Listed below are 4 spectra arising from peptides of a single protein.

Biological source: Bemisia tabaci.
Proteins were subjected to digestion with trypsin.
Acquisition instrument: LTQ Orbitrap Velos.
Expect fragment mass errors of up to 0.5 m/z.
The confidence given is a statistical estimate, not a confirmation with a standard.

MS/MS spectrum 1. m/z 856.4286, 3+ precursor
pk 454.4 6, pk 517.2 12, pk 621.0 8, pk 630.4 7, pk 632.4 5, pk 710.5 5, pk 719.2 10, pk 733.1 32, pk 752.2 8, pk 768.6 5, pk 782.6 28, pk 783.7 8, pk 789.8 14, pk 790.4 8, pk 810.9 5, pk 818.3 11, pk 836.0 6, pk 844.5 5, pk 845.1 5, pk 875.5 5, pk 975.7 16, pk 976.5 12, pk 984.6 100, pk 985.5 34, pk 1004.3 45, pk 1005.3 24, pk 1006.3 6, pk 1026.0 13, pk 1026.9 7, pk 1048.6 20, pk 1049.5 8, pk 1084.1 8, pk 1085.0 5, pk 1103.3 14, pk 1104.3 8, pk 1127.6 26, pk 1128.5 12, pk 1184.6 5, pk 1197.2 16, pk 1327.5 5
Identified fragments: 517.2 -> y(4); 632.4 -> y(5) +D; 818.3 -> y(7) +GE; 1004.3 -> y(9) +GE; 1103.3 -> y(10) +V; 621.0 -> y(11)++ +H; 836.0 -> y(16)++; 984.6 -> y(19)++ +PTV; 1048.6 -> y(20)++ +K; 1084.1 -> y(21)++ +A; 1127.6 -> y(22)++ +S; 752.2 -> y(22)+++; 789.8 -> y(23)+++ +I; 1327.5 -> b(14); 733.1 -> b(15)++ +H; 782.6 -> b(16)++ +V; 810.9 -> b(17)++ +G; 875.5 -> b(18)++ +E; 1026.0 -> b(21)++ +GED; 1197.2 -> b(24)++ +IND; 1005.3 -> y(9) M+1; 1104.3 -> y(10) M+1
Best hit: SLISAKPTVTSGANHVGEGEDINDR
Estimated confidence: 0.99

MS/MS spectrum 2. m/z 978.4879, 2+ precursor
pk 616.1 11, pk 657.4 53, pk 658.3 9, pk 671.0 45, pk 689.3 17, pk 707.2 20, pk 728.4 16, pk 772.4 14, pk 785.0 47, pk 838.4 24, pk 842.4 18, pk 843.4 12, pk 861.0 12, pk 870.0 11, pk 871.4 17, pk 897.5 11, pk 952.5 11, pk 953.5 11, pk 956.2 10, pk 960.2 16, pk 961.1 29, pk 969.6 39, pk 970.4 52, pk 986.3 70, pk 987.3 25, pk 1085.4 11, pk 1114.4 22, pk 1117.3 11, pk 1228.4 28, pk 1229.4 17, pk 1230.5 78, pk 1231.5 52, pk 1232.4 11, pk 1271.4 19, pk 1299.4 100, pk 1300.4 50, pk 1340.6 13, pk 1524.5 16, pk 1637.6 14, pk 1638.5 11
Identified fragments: 657.4 -> y(6); 728.4 -> y(7) +A; 842.4 -> y(8) +N; 970.4 -> y(10) +GA; 1085.4 -> y(11) +D; 1340.6 -> y(13) +RV; 671.0 -> y(13)++; 785.0 -> y(15)++ +ID; 616.1 -> b(6); 772.4 -> b(7) +R; 871.4 -> b(8) +V; 986.3 -> b(9) +D; 1114.4 -> b(11) +GA; 1228.4 -> b(12) +N; 1299.4 -> b(13) +A; 1524.5 -> b(15) +PQ; 1637.6 -> b(16) +L; 870.0 -> b(17)++ +T; 952.5 -> y(10)-H2O; 897.5 -> y(17)-H2O++; 1271.4 -> a(13); 969.6 -> prec-H2O++; 658.3 -> y(6) M+1; 987.3 -> b(9) M+1; 1229.4 -> b(12) M+1; 1300.4 -> b(13) M+1; 1638.5 -> b(16) M+1
Best hit: SGQDIDRVDGANAPQLTAK
Estimated confidence: 0.99

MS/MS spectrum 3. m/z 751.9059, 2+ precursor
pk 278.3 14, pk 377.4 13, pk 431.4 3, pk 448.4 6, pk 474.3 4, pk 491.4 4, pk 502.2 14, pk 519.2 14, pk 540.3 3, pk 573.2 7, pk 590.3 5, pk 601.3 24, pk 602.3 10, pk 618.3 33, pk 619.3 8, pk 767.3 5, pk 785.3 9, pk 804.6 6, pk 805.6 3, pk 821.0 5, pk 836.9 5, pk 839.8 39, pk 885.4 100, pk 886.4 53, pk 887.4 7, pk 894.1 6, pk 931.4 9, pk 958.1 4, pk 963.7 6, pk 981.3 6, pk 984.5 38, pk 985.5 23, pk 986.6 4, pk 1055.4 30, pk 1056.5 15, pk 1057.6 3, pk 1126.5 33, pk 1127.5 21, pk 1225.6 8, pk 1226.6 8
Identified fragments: 540.3 -> y(4); 885.4 -> y(7) +PTF; 984.5 -> y(8) +V; 1055.4 -> y(9) +A; 1126.5 -> y(10) +A; 1225.6 -> y(11) +V; 278.3 -> b(2) +YN; 377.4 -> b(3) +V; 448.4 -> b(4) +A; 519.2 -> b(5) +A; 618.3 -> b(6) +V; 431.4 -> b(4)-NH3; 502.2 -> b(5)-NH3; 601.3 -> b(6)-NH3; 491.4 -> a(5); 590.3 -> a(6); 602.3 -> b(6)-NH3 M+1; 619.3 -> b(6) M+1; 886.4 -> y(7) M+1; 985.5 -> y(8) M+1; 1056.5 -> y(9) M+1; 1127.5 -> y(10) M+1
Best hit: YNVAAVPTFVFFK
Estimated confidence: 0.99

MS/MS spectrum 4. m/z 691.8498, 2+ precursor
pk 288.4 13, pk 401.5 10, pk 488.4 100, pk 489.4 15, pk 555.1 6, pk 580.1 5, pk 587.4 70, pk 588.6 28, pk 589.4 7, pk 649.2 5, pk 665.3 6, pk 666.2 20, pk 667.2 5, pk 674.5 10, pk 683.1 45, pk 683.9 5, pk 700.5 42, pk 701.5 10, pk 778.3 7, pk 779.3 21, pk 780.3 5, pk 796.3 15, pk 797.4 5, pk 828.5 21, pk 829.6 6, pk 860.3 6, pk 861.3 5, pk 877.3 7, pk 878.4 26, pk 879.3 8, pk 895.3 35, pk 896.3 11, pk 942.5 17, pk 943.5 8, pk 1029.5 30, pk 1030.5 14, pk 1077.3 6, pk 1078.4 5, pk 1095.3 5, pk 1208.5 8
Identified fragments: 288.4 -> y(2) +LR; 401.5 -> y(3) +I; 488.4 -> y(4) +S; 587.4 -> y(5) +V; 700.5 -> y(6) +I; 828.5 -> y(7) +Q; 942.5 -> y(8) +N; 1029.5 -> y(9) +S; 555.1 -> b(5); 796.3 -> b(7) +QI; 895.3 -> b(8) +V; 1095.3 -> b(10) +SI; 1208.5 -> b(11) +L; 665.3 -> b(6)-H2O; 666.2 -> b(6)-NH3; 778.3 -> b(7)-H2O; 779.3 -> b(7)-NH3; 877.3 -> b(8)-H2O; 878.4 -> b(8)-NH3; 1077.3 -> b(10)-H2O; 683.1 -> prec-H2O++; 489.4 -> y(4) M+1; 667.2 -> b(6)-NH3 M+1; 701.5 -> y(6) M+1; 780.3 -> b(7)-NH3 M+1; 797.4 -> b(7) M+1; 829.6 -> y(7) M+1; 879.3 -> b(8)-NH3 M+1; 896.3 -> b(8) M+1; 943.5 -> y(8) M+1; 1030.5 -> y(9) M+1
Best hit: C(mmts)GFSNQIVSILR
Estimated confidence: 0.99

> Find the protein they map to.
Thioredoxin domain-containing protein (BEMITA_LOCUS12643, A0A9P0AM81).

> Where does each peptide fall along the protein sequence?
YNVAAVPTFVFFK (70-82), SGQDIDRVDGANAPQLTAK (83-101), SLISAKPTVTSGANHVGEGEDINDR (104-128), CGFSNQIVSILR (151-162).

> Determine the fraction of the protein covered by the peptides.
69 of 334 residues (21%).